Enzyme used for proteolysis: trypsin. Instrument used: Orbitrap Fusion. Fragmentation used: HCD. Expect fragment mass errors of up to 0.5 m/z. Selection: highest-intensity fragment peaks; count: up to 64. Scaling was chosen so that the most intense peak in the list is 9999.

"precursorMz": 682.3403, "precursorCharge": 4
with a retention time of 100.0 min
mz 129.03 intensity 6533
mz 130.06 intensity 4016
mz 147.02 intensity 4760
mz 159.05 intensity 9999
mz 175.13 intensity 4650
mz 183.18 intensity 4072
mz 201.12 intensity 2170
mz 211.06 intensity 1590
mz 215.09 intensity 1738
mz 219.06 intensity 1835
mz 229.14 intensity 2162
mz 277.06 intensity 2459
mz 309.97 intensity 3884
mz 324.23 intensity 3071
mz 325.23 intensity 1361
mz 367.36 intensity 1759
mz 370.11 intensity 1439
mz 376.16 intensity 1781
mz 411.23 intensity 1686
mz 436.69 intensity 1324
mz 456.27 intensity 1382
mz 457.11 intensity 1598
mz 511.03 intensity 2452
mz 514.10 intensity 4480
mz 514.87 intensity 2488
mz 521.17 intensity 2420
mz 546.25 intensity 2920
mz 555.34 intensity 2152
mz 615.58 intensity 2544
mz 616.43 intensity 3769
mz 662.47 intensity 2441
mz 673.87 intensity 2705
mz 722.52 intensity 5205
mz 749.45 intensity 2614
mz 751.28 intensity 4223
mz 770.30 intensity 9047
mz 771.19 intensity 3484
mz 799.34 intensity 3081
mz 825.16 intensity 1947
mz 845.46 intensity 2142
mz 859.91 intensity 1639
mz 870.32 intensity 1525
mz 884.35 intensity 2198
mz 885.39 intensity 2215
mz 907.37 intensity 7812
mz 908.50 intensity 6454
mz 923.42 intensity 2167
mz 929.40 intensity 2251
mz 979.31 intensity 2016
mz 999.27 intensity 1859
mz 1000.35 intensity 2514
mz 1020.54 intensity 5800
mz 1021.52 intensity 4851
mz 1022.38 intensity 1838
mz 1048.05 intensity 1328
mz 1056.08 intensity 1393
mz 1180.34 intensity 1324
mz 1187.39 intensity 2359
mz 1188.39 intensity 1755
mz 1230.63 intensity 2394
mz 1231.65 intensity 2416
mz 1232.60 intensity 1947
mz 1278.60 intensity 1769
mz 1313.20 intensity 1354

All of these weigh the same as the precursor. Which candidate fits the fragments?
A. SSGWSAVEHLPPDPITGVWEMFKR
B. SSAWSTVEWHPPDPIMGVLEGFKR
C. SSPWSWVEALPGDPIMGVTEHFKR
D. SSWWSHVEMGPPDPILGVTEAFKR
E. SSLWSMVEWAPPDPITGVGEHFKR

Answer: D (SSWWSHVEMGPPDPILGVTEAFKR).

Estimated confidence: 0.99
Annotation: {"a2": 147.02, "imm. W": 159.05, "y1": 175.13, "y6^2": 376.16, "y9^2": 511.03, "y14^3": 514.10, "y4": 521.17, "y12^2": 673.87, "y6": 751.28, "y14^2": 770.30, "y15^2": 799.34, "b7": 870.32, "y8": 907.37, "y17^2": 929.40, "b8": 999.27, "y9": 1020.54, "b10": 1187.39, "b10 isotope": 1188.39, "y11": 1230.63}